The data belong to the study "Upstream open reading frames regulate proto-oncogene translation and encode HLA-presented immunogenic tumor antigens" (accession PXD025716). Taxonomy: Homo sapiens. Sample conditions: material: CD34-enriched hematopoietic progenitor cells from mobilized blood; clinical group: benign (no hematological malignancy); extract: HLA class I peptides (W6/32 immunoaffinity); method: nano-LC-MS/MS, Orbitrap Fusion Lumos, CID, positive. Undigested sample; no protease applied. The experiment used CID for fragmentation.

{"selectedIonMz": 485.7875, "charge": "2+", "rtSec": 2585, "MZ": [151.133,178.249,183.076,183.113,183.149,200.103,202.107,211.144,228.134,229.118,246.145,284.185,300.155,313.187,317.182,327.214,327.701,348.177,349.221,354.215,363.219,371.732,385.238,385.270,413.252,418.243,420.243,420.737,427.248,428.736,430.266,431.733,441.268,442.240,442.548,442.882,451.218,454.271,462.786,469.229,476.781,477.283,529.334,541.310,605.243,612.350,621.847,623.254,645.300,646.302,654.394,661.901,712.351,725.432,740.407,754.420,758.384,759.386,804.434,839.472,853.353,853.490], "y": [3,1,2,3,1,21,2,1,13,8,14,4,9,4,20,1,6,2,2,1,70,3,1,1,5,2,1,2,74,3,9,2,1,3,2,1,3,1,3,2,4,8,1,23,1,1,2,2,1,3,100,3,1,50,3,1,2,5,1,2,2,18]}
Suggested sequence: RVADVIAQV
Reliability: firm, 99%
Next best: none
Elemental formula: C42H75N13O13 | Matched intensity: 83% | From protein: Transient receptor potential cation channel subfamily M member 2 (TRPM2, O94759) | Species: Homo sapiens | Observed mass: 969.560 Da | Residues the ladder does not order: R1-A3
Fragment annotation: y2 = 246.145, y3 = 317.182, y4 = 430.266, y5 = 529.334, b3 = 327.214, b4 = 442.240, b5 = 541.310, b6 = 654.394, b6^2 = 327.701, b7 = 725.432, b7^2 = 363.219, b8 = 853.490, b8^2 = 427.248, y2-H2O = 228.134, y2-NH3 = 229.118, y3-NH3 = 300.155, b7-H2O^2 = 354.215, b8-H2O^2 = 418.243, precursor-H2O^2 = 476.781, internal AQ = 200.103, internal IAQ = 313.187